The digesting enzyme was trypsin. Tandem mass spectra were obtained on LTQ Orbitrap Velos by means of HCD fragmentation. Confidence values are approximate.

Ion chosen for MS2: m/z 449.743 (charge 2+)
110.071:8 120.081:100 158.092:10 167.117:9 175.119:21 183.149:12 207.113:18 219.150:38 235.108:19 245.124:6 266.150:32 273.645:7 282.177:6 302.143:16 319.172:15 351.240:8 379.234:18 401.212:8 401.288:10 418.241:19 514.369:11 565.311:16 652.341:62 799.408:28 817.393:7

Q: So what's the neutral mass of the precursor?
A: (m/z − 1.00728) × 2 = 897.471 Da.

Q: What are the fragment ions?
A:
ion	m/z
y1	175.12
y3	319.17
y4	418.24
y5	565.31
y6	652.34
y7	799.41
y1-NH3	158.09
y2-NH3	245.12
y3-NH3	302.14
y4-NH3	401.21
a2	219.15
internal FS-CO	207.11
internal FS	235.11
imm. F	120.08

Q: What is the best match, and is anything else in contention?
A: VFSFVGSR
Confidence: secure, 99%

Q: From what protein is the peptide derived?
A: Abhydrolase domain-containing 18 (G3A49_11535, A0A6C0UU68), residues 412 to 419 (not unique: other genes encoding it, 2).

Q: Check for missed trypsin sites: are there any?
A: Zero.

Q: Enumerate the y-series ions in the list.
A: y1, y3, y4, y5, y6 and y7.